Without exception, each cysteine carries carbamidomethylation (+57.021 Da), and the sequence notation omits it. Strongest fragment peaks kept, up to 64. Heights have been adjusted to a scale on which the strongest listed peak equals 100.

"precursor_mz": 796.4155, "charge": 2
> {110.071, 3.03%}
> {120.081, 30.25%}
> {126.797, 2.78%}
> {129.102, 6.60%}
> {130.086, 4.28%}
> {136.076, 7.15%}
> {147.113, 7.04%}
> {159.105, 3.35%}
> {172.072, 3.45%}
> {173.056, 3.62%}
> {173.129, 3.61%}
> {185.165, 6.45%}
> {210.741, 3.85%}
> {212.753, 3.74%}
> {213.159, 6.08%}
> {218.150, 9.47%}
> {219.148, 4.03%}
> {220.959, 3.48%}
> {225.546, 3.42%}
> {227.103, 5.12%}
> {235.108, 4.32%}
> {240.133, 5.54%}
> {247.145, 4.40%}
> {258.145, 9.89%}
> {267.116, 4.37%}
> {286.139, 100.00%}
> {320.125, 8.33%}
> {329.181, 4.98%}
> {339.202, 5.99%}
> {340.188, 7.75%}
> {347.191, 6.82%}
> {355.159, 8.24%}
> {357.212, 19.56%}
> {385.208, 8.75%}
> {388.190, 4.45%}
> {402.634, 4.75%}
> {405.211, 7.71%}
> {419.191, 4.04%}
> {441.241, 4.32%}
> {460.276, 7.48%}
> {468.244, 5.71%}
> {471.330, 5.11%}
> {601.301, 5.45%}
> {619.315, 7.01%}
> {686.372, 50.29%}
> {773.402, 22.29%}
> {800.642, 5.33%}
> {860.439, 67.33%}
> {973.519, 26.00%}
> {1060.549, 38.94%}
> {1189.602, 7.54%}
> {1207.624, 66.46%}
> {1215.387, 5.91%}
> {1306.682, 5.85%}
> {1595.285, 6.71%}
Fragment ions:
147.11 y1 +K
218.15 y2 +A
347.19 y3 +E
460.28 y4 +L
686.37 y6 +PE
773.40 y7 +S
860.44 y8 +S
973.52 y9 +I
1060.55 y10 +S
1207.62 y11 +F
1306.68 y12 +V
173.06 b2 +GD
286.14 b3 +L
385.21 b4 +V
619.32 b6 +FS
129.10 y1-H2O
130.09 y1-NH3
329.18 y3-H2O
1189.60 y11-H2O
601.30 b6-H2O
258.15 a3
357.21 a4
185.17 int. LV-CO
213.16 int. LV
219.15 int. VF-CO
227.10 int. PE
235.11 int. FS
247.15 int. VF
340.19 int. PEL
120.08 F immonium
Candidate peptides:
1. GDLVFSISSPELEAK	99%
Mods: none; Matched intensity: 82%; Bond coverage: 12 of 14; From protein: 36 kDa antigen (HP_1488, P94851); Residues: 71-85; Taxon: Helicobacter pylori; Measured neutral mass: 1590.816 Da; Order not fixed by the main ion series: G1-D2, P10-E11

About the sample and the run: Experimental condition: organism: Helicobacter pylori. The enzyme used for digestion was trypsin.